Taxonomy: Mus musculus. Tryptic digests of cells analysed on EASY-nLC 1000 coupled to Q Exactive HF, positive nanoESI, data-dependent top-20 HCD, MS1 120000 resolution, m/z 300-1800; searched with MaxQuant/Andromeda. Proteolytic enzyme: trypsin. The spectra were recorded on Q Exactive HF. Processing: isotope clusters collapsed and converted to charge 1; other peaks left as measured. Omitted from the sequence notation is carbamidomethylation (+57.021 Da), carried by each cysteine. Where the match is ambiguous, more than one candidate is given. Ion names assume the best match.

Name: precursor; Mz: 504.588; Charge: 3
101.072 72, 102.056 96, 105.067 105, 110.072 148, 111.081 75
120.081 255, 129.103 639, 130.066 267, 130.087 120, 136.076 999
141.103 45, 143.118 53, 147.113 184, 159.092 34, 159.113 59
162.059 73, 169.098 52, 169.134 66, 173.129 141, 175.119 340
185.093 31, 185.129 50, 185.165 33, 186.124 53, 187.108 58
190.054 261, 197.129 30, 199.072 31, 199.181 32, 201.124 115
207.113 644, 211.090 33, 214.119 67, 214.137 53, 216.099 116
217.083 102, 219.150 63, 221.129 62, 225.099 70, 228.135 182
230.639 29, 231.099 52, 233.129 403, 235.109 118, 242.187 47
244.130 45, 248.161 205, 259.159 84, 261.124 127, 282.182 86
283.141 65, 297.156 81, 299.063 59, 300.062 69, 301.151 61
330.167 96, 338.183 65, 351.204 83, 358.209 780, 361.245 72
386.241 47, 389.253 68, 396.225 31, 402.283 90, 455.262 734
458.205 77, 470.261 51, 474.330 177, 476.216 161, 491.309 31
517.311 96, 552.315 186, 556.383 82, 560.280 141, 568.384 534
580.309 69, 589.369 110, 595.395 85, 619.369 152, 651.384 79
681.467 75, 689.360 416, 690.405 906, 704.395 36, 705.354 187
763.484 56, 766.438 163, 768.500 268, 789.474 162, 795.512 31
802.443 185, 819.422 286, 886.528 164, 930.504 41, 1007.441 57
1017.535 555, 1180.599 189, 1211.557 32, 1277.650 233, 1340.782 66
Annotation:
- 101.072: imm(Q)
- 136.076: imm(Y)
- 175.119: y1
- 207.113: a2
- 235.109: b2
- 259.159: y4 2+
- 402.283: y3
- 476.216: PYSQ internal
- 517.311: y4
- 689.360: y6
- 802.443: y7
- 930.504: y8
- 1017.535: y9
- 1180.599: y10
- 1277.650: y11
Candidate: AYPYSQIGDDKVR
Match confidence: 0.99
Calculated mass: 1510.7416 Da
Intensity explained: 27%
Bond coverage: 9 of 12
Observed mass: 1510.742 Da
Residues the ladder does not order: A1-Y2, G8-D9, K11-V12